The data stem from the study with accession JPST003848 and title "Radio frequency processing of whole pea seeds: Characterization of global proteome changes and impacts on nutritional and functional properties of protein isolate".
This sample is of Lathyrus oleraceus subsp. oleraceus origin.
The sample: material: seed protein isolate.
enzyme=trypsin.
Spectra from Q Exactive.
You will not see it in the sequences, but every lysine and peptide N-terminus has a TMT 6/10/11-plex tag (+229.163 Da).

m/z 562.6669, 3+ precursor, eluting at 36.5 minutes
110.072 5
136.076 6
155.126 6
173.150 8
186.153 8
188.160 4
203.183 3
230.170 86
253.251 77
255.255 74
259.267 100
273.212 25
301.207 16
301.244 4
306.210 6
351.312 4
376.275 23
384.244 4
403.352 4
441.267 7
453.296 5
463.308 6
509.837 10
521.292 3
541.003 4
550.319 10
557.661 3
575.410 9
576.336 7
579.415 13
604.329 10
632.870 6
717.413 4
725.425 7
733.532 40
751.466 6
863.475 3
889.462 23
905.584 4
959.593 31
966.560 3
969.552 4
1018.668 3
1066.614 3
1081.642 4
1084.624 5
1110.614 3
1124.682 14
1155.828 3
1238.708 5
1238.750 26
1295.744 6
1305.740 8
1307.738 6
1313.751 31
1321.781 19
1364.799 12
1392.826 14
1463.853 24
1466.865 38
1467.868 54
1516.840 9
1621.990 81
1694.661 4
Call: AM(+15.99)GYLGDKK [almost certain]
Calculated monoisotopic mass: 1684.9791 Da
Precursor error: -0.1 ppm
Backbone bonds with an ion: 6 of 8
Taxon: Pisum sativum
Observed mass: 1684.979 Da
Peaks accounted for: 136.08 imm(Y), 230.17 cleaved tag, 273.21 a1, 301.21 b1, 376.28 y1, 384.24 b2-CH4SO, 441.27 b3-CH4SO, 453.30 y4(2+), 509.84 y5(2+), 604.33 b4-CH4SO, 717.41 b5-CH4SO, 733.53 y2, 889.46 b7-CH4SO, 905.58 y4, 1018.67 y5, 1238.75 y7, 1321.78 y8-CH4SO